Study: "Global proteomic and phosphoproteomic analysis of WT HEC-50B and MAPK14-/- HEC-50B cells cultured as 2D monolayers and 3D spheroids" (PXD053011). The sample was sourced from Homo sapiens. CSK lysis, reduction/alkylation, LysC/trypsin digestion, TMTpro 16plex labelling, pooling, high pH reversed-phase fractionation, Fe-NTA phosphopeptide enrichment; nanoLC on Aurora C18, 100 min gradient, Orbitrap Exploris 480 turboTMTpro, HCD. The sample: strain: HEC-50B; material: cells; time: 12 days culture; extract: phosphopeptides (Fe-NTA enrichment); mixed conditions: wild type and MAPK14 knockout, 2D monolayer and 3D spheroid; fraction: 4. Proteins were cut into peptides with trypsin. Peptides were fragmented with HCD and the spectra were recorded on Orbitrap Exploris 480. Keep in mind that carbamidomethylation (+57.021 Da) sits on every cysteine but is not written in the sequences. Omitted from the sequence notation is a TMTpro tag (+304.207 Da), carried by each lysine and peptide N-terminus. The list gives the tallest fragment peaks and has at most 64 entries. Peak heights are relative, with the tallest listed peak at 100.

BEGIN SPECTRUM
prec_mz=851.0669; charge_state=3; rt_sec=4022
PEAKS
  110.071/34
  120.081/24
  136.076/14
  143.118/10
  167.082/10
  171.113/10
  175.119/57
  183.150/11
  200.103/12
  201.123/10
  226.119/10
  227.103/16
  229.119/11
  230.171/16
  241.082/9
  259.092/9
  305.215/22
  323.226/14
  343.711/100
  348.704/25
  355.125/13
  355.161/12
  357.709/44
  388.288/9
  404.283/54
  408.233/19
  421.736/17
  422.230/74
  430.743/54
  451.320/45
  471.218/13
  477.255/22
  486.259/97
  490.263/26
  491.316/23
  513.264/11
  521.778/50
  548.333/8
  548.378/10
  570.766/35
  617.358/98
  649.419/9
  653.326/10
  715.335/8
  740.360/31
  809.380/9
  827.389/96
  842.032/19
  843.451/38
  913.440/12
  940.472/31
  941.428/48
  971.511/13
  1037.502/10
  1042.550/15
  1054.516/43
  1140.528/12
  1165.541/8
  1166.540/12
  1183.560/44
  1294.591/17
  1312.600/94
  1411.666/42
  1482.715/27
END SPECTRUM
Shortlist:
  VSGS[+79.9663]PEQAVEENLSSYSLDR	99%
PTMs: phosphorylation on S4; Molecular formula: C98[13C]7H169N26[15N]2O43P; Intensity explained: 56%; Bond coverage: 16 of 19; Protein match: Transforming acidic coiled-coil-containing protein 3 (TACC3, Q9Y6A5); Protein positions: 174-193; Taxon: Homo sapiens; Order not shown by the fragments: P5-E6, S17-D19
Assignments: imm Y 136.076 | internal-AV-CO 143.118 | internal-AV 171.113 | y1 175.119 | internal-QA 200.103 | internal-LS 201.123 | internal-PE 227.103 | internal-VE 229.119 | internal-EE-H2O 241.082 | internal-EE 259.092 | cleaved tag 305.215 | internal-PEQ 355.161 | b1 404.283 | y4 490.263 | b2 491.316 | b3 548.333 | b4-H3PO4 617.358 | y5 653.326 | b4 715.335 | y6 740.360 | y7-H2O 809.380 | y7 827.389 | b6-H3PO4 843.451 | a6 913.440 | y8 940.472 | b6 941.428 | b7-H3PO4 971.511 | b8-H3PO4 1042.550 | y9 1054.516 | b8 1140.528 | y10-H2O 1165.541 | y10-NH3 1166.540 | y10 1183.560 | y11-H2O 1294.591 | y11 1312.600 | y12 1411.666 | y13 1482.715